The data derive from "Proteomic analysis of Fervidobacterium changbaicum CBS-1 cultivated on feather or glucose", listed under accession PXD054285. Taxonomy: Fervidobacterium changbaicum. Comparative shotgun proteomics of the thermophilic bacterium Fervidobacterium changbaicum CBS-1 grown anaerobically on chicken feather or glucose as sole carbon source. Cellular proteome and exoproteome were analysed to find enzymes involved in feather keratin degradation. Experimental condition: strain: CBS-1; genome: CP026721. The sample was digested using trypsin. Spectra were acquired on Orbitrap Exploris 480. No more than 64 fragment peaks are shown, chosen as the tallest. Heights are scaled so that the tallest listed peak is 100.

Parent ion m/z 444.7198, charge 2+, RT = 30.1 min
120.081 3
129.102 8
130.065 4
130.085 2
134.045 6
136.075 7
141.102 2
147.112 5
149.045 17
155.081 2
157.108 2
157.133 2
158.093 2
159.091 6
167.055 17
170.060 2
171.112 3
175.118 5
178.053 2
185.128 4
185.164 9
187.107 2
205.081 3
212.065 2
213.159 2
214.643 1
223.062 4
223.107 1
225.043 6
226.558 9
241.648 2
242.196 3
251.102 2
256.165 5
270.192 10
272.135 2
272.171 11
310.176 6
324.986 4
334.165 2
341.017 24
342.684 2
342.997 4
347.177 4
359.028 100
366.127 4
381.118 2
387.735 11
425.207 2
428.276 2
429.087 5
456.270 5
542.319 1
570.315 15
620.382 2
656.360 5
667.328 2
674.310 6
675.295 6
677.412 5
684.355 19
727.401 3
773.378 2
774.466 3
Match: RLWNNAD
How sure: fairly confident, 95%
Error: +0.1 ppm
Bonds covered: 5 of 6
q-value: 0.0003
Organism: Fervidobacterium changbaicum
Order taken from the database: R1-L2
Fragment matches: y1 (134.045); imm(W) (159.091); y2 (205.081); a2 (242.196); b2 (270.192); b5-NH3++ (334.165); b5++ (342.684); a3 (428.276); b3 (456.270); a4 (542.319); b4 (570.315); a5 (656.360); b5-NH3 (667.328); b5 (684.355)